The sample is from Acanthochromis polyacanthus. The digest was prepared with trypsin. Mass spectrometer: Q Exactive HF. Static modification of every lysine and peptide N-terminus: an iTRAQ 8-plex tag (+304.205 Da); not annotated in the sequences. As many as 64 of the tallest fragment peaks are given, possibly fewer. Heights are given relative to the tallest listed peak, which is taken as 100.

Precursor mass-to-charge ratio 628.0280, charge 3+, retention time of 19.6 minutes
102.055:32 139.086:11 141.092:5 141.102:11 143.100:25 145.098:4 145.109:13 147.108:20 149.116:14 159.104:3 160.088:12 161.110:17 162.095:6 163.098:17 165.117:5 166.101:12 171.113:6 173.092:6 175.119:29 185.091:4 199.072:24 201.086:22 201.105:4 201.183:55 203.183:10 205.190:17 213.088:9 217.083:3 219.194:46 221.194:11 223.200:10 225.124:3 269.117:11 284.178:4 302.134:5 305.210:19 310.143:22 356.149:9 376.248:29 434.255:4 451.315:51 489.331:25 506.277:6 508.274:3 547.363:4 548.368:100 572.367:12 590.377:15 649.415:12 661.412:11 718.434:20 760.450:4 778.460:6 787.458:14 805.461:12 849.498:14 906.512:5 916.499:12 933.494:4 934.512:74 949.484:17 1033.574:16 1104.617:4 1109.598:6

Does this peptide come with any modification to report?
The answer is no.

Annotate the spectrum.
m/z 451.315: y1+
m/z 548.368: y2+
m/z 649.415: y3+
m/z 778.460: y4+
m/z 849.498: y5+
m/z 376.248: b1+
m/z 489.331: b2+
m/z 590.377: b3+
m/z 661.412: b4+
m/z 718.434: b5+
m/z 805.461: b6+
m/z 934.512: b7+
m/z 1033.574: b8+
m/z 1104.617: b9+
m/z 760.450: y4-H2O+
m/z 572.367: b3-H2O+
m/z 787.458: b6-H2O+
m/z 916.499: b7-H2O+
m/z 906.512: a7+
m/z 171.113: int VA
m/z 173.092: int TA
m/z 199.072: int SE-H2O
m/z 201.086: int AE
m/z 217.083: int SE
m/z 302.134: int AET
m/z 102.055: imm(E)
m/z 305.210: cleaved tag

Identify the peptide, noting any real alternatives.
ALTAGSEVAETPK, 99%